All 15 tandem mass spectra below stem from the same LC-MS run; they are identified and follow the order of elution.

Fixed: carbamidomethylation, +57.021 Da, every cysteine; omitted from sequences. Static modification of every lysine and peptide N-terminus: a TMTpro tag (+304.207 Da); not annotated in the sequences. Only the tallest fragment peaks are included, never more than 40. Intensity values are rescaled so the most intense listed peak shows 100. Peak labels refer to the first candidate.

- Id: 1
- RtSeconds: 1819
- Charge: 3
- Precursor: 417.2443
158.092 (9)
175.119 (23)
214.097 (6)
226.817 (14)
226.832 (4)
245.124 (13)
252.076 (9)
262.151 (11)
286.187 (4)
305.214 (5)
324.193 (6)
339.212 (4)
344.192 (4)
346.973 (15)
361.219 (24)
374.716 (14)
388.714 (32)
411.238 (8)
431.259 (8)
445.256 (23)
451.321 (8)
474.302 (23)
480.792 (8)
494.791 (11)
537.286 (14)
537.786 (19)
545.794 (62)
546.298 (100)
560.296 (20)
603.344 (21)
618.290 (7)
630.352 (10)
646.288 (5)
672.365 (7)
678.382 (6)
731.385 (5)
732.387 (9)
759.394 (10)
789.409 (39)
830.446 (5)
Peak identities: {"y1 +R": 175.119, "y2 +S": 262.151, "y3 +V": 361.219, "y4 +I": 474.302, "y5 +E": 603.344, "y6 +E": 732.387, "y7 +G": 789.409, "b3²⁺ +RGE": 324.193, "b4²⁺ +E": 388.714, "b5²⁺ +I": 445.256, "b6²⁺ +V": 494.791, "y1-NH3": 158.092, "y2-NH3": 245.124, "y3-NH3": 344.192, "b3-NH3": 630.352, "b4-NH3": 759.394, "parent-H2O³⁺": 411.238, "whole tag": 305.214}
What it could be:
* RGEEIVSR 99%

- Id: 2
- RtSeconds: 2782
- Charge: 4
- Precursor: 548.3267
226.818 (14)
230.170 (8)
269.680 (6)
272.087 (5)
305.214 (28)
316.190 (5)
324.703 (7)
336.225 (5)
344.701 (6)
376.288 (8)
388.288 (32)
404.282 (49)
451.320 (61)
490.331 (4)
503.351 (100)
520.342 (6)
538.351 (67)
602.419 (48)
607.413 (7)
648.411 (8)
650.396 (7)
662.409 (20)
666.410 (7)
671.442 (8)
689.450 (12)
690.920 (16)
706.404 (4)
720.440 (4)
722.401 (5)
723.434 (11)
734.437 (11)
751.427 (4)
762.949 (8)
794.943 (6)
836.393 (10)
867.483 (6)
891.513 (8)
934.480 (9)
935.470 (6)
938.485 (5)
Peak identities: {"y1 +K": 451.320, "y2 +S": 538.351, "y2²⁺": 269.680, "y3 +Q": 666.410, "y4 +G": 723.434, "y6 +GS": 867.483, "y7²⁺ +K": 650.396, "y9²⁺ +SD": 751.427, "y10²⁺ +S": 794.943, "b1 +V": 404.282, "b2 +V": 503.351, "b3 +V": 602.419, "b4 +S": 689.450, "b6 +SD": 891.513, "b7²⁺ +K": 662.409, "b8²⁺ +G": 690.920, "b9²⁺ +S": 734.437, "b10²⁺ +G": 762.949, "y2-H2O": 520.342, "y3-H2O²⁺": 324.703, "y4-NH3": 706.404, "b4-H2O": 671.442, "a1": 376.288, "internal KG": 490.331, "internal SSDK": 722.401, "whole tag": 305.214}
What it could be:
* VVVSSDKGSGQSK 99%

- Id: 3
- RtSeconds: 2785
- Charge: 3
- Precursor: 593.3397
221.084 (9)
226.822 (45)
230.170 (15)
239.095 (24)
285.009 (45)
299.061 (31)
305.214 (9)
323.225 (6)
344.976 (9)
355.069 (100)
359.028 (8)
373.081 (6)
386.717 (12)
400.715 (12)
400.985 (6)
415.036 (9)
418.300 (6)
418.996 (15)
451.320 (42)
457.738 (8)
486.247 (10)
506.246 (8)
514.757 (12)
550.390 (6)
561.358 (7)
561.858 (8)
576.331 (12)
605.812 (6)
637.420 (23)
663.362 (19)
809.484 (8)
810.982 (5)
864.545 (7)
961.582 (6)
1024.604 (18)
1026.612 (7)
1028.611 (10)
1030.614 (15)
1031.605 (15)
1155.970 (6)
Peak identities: {"y1 +K": 451.320, "y2 +V": 550.390, "y3 +S": 637.420, "y6 +GGI": 864.545, "b3 +VGD": 576.331, "b4 +S": 663.362, "b5²⁺ +H": 400.715, "b6²⁺ +N": 457.738, "b7²⁺ +G": 486.247, "b8²⁺ +G": 514.757, "b8-NH3²⁺": 506.246, "b10-H2O²⁺": 605.812, "whole tag": 305.214}
What it could be:
* VGDSHNGGISVK 99%

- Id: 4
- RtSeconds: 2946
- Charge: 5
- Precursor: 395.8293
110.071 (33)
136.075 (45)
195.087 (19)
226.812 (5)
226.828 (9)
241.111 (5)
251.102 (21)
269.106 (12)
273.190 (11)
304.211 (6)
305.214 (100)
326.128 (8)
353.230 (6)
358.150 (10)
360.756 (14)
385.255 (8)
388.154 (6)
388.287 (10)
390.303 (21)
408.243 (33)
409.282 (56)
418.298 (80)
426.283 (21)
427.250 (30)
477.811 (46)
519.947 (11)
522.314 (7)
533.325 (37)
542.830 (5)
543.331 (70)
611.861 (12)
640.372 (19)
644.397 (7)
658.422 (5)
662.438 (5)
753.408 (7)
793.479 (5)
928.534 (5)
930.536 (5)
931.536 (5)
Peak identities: {"y2²⁺ +RK": 304.211, "y3²⁺ +I": 360.756, "y4²⁺ +P": 409.282, "y4³⁺": 273.190, "y5²⁺ +H": 477.811, "y6²⁺ +M": 543.331, "y7²⁺ +H": 611.861, "y7³⁺": 408.243, "y8²⁺ +G": 640.372, "y8³⁺": 427.250, "y10³⁺ +DY": 519.947, "b1 +L": 418.298, "b2 +D": 533.325, "b4 +YG": 753.408, "a1": 390.303, "internal GH": 195.087, "internal HM-CO": 241.111, "internal HM": 269.106, "internal GHM": 326.128, "internal YGH": 358.150, "Imm-H": 110.071, "Imm-Y": 136.075, "whole tag": 305.214}
What it could be:
* LDYGHMHPIRK 99%

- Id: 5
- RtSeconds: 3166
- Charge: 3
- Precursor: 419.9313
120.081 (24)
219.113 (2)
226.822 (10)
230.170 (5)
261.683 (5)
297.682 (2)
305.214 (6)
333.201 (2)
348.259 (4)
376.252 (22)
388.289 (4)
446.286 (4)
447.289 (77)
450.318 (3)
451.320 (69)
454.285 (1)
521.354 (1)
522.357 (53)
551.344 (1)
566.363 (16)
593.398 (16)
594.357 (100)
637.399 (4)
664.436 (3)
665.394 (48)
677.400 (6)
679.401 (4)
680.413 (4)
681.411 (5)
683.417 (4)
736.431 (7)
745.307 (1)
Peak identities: {"y1 +K": 451.320, "y2 +A": 522.357, "y2²⁺": 261.683, "y3 +A": 593.398, "y4 +A": 664.436, "b1 +A": 376.252, "b2 +A": 447.289, "b3 +F": 594.357, "b4 +A": 665.394, "b5 +A": 736.431, "a1": 348.259, "a3": 566.363, "a4": 637.399, "internal AF": 219.113, "Imm-F": 120.081, "whole tag": 305.214}
What it could be:
* AAFAAAK 99%

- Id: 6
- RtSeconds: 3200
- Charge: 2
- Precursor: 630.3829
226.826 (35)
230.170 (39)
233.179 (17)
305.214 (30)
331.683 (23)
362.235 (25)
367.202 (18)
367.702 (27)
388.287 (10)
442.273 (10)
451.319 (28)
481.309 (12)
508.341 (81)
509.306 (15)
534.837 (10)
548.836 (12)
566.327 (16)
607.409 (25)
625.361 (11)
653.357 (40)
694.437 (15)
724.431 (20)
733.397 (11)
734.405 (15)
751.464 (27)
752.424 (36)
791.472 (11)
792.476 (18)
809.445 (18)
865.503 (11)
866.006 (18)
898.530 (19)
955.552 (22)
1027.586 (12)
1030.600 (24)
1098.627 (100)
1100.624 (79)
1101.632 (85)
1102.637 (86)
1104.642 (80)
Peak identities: {"y1 +K": 451.319, "y2 +G": 508.341, "y3 +V": 607.409, "y4 +S": 694.437, "y5 +G": 751.464, "y6 +F": 898.530, "b1 +G": 362.235, "b2 +F": 509.306, "b3 +G": 566.327, "b4 +S": 653.357, "b5 +V": 752.424, "b6 +G": 809.445, "a2": 481.309, "a4": 625.361, "a5": 724.431, "whole tag": 305.214}
What it could be:
* GFGSVGK 99%

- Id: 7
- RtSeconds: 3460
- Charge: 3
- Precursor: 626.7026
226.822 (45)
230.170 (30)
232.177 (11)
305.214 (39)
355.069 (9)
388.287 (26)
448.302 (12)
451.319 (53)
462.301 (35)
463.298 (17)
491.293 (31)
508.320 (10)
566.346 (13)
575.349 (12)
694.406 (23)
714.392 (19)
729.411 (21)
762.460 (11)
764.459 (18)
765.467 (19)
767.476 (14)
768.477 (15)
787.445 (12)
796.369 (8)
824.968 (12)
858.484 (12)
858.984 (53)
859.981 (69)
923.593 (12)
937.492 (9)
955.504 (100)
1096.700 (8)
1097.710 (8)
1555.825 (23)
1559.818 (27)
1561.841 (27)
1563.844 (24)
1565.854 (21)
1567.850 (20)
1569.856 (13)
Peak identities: {"y1 +K": 451.319, "y2 +D": 566.346, "y3 +Y": 729.411, "y5 +PE": 955.504, "y6²⁺ +K": 694.406, "b1 +W": 491.293, "b2 +K": 923.593, "b2²⁺": 462.301, "b4²⁺ +PE": 575.349, "b6²⁺ +YD": 714.392, "y5-H2O": 937.492, "a1": 463.298, "whole tag": 305.214}
What it could be:
* WKPEYDK 98%

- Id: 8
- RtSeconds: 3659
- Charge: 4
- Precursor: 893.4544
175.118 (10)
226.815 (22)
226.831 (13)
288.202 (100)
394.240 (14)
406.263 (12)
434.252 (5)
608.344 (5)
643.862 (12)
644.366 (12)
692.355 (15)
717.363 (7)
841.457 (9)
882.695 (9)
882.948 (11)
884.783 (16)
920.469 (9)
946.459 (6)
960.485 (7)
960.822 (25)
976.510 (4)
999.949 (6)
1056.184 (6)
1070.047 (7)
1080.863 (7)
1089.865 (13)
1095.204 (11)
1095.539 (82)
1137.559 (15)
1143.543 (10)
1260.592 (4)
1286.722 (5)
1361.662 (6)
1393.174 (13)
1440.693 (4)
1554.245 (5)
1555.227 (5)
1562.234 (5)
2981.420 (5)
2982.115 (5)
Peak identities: {"y1 +R": 175.118, "y2 +I": 288.202, "y6": 692.355, "y8 +LD": 920.469, "y12²⁺": 717.363, "b1 +T": 406.263, "b4²⁺ +PQR": 394.240, "b8²⁺": 608.344, "b9 +A": 1286.722, "b9²⁺": 643.862, "b16²⁺": 976.510, "b24³⁺": 960.485, "b28³⁺": 1095.204, "b5-NH3²⁺": 434.252, "b9²⁺ M+1": 644.366}
What it could be:
* TPQRPPAYAPPAEAAEGEERLDLDTSTDIR 90%

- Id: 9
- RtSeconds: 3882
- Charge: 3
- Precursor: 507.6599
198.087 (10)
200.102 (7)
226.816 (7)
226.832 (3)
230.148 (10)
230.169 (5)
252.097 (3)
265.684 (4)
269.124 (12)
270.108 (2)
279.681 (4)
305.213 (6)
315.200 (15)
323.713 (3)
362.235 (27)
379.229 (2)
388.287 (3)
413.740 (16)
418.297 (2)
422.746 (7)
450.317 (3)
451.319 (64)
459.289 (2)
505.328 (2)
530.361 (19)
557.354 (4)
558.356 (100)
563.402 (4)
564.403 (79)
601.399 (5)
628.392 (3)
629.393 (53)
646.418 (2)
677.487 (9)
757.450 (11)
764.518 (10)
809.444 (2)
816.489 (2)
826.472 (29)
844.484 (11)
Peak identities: {"y1 +K": 451.319, "y2 +L": 564.403, "y3 +I": 677.487, "y4 +S": 764.518, "b1 +G": 362.235, "b2 +P": 459.289, "b3 +V": 558.356, "b4 +A": 629.393, "b5 +Q": 757.450, "b6 +S": 844.484, "b6-H2O": 826.472, "a3": 530.361, "a4": 601.399, "a6": 816.489, "internal AQ": 200.102, "whole tag": 305.213}
What it could be:
* GPVAQSILK 98%

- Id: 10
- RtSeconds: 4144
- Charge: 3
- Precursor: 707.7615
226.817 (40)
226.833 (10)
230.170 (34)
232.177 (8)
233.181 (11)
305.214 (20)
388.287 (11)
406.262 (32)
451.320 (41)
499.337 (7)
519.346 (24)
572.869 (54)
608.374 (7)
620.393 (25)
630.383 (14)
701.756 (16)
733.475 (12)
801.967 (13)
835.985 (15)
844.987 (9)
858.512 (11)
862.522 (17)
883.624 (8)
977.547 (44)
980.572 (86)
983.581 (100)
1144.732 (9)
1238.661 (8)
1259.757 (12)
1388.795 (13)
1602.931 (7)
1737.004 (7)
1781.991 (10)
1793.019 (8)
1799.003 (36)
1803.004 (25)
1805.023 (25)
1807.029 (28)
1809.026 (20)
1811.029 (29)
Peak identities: {"y1 +K": 451.320, "y2 +K": 883.624, "y3²⁺ +N": 499.337, "y4 +F": 1144.732, "y4²⁺": 572.869, "y5 +D": 1259.757, "y5²⁺": 630.383, "y6 +E": 1388.795, "y8 +TL": 1602.931, "y8²⁺": 801.967, "y9²⁺ +I": 858.512, "b1 +T": 406.262, "b2 +I": 519.346, "b3 +T": 620.393, "b4 +L": 733.475, "b5 +E": 862.522, "b6 +D": 977.547, "b8 +FN": 1238.661, "b9²⁺ +K": 835.985, "parent-H2O³⁺": 701.756, "whole tag": 305.214}
What it could be:
* TITLEDFNKK 99%

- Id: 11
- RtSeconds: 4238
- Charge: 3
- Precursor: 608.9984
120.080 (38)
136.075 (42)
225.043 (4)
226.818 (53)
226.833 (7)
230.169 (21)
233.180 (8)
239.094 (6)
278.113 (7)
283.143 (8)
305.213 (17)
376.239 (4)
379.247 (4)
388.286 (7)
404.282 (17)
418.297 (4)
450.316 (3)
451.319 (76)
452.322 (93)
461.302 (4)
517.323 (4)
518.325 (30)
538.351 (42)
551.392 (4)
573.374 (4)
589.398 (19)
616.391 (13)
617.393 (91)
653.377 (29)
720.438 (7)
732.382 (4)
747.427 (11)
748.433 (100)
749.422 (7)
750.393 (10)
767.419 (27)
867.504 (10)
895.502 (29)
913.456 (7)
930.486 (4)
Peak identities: {"y1 +K": 451.319, "y2 +S": 538.351, "y3 +D": 653.377, "y4 +N": 767.419, "y5 +Y": 930.486, "b1 +V": 404.282, "b2 +G": 461.302, "b3 +G": 518.325, "b4 +V": 617.393, "b5 +M": 748.433, "b6 +F": 895.502, "y4-NH3": 750.393, "y5-NH3": 913.456, "a4": 589.398, "a5": 720.438, "a6": 867.504, "internal YN": 278.113, "Imm-F": 120.080, "Imm-Y": 136.075, "whole tag": 305.213}
What it could be:
* VGGVMFYNDSK 99%

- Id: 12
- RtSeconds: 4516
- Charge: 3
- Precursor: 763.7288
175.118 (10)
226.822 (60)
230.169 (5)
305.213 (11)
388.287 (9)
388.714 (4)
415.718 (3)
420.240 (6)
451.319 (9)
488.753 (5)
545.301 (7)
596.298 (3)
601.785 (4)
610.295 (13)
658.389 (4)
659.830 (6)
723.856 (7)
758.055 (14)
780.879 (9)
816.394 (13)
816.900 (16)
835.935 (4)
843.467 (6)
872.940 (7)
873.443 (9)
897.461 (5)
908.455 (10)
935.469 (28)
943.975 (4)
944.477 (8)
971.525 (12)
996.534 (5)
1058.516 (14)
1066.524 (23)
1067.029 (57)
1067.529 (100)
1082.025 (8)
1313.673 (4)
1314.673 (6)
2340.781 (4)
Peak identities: {"y1 +R": 175.118, "y5": 545.301, "y6 +L": 658.389, "y8 +NA": 843.467, "y9 +Q": 971.525, "y12 +NEV": 1313.673, "y17²⁺": 935.469, "b1 +D": 420.240, "b4²⁺ +AER": 388.714, "b6²⁺ +AE": 488.753, "b8²⁺ +NE": 610.295, "b9²⁺ +V": 659.830, "b10²⁺ +Q": 723.856, "b11²⁺ +N": 780.879, "b12²⁺ +A": 816.394, "b13²⁺ +L": 872.940, "b14²⁺ +A": 908.455, "b15²⁺ +A": 943.975, "b5-NH3²⁺": 415.718, "b8-NH3²⁺": 601.785, "parent-NH3³⁺": 758.055, "whole tag": 305.213, "b12²⁺ M+1": 816.900, "b13²⁺ M+1": 873.443, "b15²⁺ M+1": 944.477, "y12 M+1": 1314.673}
What it could be:
* DAERAENEVQNALAAVER 99%

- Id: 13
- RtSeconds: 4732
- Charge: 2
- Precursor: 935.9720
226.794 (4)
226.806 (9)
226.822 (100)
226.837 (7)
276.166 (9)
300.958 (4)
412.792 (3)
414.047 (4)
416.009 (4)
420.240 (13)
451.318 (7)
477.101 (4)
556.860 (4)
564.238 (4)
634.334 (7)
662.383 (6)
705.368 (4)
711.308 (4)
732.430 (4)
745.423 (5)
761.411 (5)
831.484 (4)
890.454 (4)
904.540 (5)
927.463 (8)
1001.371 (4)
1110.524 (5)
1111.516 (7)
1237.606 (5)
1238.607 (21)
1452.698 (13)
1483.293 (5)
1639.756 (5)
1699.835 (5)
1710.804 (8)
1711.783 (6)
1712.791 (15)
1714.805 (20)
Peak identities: {"y2 +TR": 276.166, "y7": 761.411, "y8 +E": 890.454, "y11 +AFE": 1237.606, "b1 +D": 420.240, "b3 +VD": 634.334, "b4 +A": 705.368, "b7 +FEE": 1110.524, "parent-NH3²⁺": 927.463}
What it could be:
* DVDAFEELATAETR 90%

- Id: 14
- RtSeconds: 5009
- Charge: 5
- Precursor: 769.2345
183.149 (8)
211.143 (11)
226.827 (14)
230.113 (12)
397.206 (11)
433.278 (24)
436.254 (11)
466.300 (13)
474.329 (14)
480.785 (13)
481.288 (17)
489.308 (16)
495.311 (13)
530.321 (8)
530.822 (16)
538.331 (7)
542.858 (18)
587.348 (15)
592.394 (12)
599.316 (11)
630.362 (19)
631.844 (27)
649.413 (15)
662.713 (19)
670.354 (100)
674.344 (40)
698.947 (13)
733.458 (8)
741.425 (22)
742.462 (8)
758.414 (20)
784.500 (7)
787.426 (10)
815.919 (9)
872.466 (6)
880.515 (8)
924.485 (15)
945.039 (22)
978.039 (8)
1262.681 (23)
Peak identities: {"y6": 674.344, "y7 +I": 787.426, "y8 +H": 924.485, "y11 +PQI": 1262.681, "y11²⁺": 631.844, "y14²⁺ +GPV": 758.414, "y16²⁺ +ID": 872.466, "b3²⁺ +KPI": 474.329, "b4²⁺ +H": 542.858, "b5²⁺ +V": 592.394, "b6²⁺ +N": 649.413, "b6³⁺": 433.278, "b7²⁺ +V": 698.947, "b7³⁺": 466.300, "b8²⁺ +S": 742.462, "b8³⁺": 495.311, "b10²⁺ +FE": 880.515, "b10³⁺": 587.348, "b11²⁺ +E": 945.039, "b11³⁺": 630.362, "b12³⁺ +P": 662.713, "b8-H2O²⁺": 733.458, "internal PI-CO": 183.149, "internal PI": 211.143}
What it could be:
* KPIHVNVSFEEPLIDGPVPQIHIPSVSER 99%

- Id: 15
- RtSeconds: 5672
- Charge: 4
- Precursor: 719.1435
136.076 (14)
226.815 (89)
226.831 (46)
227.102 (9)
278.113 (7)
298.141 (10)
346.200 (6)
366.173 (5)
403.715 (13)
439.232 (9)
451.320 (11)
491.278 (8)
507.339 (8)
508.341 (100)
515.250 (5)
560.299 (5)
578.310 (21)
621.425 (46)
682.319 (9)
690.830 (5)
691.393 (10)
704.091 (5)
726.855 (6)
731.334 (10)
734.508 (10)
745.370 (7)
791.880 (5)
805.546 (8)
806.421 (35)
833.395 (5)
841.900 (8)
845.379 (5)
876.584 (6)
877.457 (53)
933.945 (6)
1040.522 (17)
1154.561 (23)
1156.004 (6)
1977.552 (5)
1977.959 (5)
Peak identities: {"y1 +K": 451.320, "y2 +G": 508.341, "y3 +I": 621.425, "y4 +I": 734.508, "y5 +A": 805.546, "y6 +A": 876.584, "b2 +DA": 491.278, "b3 +S": 578.310, "b4 +L": 691.393, "b5 +D": 806.421, "b6 +A": 877.457, "b7 +Y": 1040.522, "b8 +N": 1154.561, "b3-H2O": 560.299, "internal PE": 227.102, "internal YN": 278.113, "internal PEA": 298.141, "Imm-Y": 136.076}
What it could be:
* DASLDAYNPEAFTANIAAIIGK 99%

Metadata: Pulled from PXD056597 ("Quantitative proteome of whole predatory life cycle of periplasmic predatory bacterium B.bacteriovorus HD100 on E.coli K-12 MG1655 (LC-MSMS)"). Sample from Bdellovibrio bacteriovorus HD100. The digesting enzyme was trypsin. For these measurements the instrument was Orbitrap Fusion Lumos.